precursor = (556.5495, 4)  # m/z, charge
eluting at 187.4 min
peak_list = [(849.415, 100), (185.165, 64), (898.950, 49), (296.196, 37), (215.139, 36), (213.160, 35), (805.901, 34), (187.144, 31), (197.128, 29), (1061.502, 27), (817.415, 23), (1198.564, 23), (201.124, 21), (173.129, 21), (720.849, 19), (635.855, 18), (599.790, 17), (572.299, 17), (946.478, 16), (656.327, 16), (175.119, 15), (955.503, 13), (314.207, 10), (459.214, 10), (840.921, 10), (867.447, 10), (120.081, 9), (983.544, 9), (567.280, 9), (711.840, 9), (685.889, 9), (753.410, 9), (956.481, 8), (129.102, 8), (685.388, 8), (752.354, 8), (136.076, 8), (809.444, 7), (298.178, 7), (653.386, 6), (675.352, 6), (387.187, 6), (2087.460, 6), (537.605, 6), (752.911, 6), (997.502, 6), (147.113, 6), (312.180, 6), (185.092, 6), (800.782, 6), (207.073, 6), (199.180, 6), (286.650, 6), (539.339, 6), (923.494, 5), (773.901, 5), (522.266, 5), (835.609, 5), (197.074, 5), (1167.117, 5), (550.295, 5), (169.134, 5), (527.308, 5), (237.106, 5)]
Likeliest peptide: LTVLVSGLEIHDSSSLLM(+15.99)HR (0.99)
PTMs: oxidation on M18
Chemical formula: C96H163N27O31S
Precursor mass error: -1.8 ppm
Protein's organism: Homo sapiens
Stretches of unproven order: L1-T2, G7-L8
Identified fragments: 173.129 -> internal-TV-CO; 175.119 -> y1; 185.165 -> internal-VL-CO; 187.144 -> a2; 197.128 -> b2-H2O; 201.124 -> internal-TV; 213.160 -> internal-VL; 215.139 -> b2; 286.650 -> y4++; 296.196 -> b3-H2O; 312.180 -> y2; 314.207 -> b3; 387.187 -> internal-SGLE; 459.214 -> y3; 537.605 -> y14+++; 572.299 -> y4; 599.790 -> y10++; 656.327 -> y11++; 685.388 -> y5; 711.840 -> y12-H2O++; 720.849 -> y12++; 773.901 -> y14-CH4SO++; 805.901 -> y14++; 817.415 -> y15-CH4SO++; 849.415 -> y15++; 898.950 -> y16++; 923.494 -> y17-CH4SO++; 946.478 -> y8; 955.503 -> y17++; 997.502 -> y9-CH4SO; 1061.502 -> y9; 1198.564 -> y10

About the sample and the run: Sample origin: Homo sapiens. Experimental condition: run type: fraction series; strain: HEK293; material: cells; dose: 250 µg peptide; fraction: 04. The digest was prepared with trypsin. Tandem mass spectra were obtained by HCD.